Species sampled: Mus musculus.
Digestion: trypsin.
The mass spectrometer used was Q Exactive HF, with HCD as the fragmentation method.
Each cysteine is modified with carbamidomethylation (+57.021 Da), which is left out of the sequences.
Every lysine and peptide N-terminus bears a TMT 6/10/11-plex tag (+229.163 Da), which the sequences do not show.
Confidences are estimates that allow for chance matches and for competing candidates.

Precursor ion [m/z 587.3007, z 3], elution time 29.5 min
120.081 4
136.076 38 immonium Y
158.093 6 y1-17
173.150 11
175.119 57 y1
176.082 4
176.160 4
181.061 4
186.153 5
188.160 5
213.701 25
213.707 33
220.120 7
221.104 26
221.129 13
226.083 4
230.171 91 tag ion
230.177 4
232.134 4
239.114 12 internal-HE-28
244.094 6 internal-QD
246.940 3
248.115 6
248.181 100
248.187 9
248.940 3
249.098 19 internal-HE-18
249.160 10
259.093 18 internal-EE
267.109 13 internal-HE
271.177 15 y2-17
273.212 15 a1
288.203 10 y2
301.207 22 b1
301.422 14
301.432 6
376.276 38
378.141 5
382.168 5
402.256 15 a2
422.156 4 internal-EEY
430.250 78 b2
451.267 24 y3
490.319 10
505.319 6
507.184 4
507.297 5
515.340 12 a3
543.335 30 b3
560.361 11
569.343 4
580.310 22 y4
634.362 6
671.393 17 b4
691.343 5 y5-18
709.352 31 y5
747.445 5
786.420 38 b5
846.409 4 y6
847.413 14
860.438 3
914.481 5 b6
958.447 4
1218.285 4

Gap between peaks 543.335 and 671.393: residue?
The gap comes to 128.058. The residue that fits is glutamine (Q), residue mass 128.059.

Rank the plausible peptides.
AEIQDQHEEYIR (prob. 99%)

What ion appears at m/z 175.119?
Identity of m/z 175.119: y1 - the last residue (R), charge 1+.

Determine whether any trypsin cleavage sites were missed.
None present.

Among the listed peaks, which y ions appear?
y1, y2, y3, y4, y5 and y6.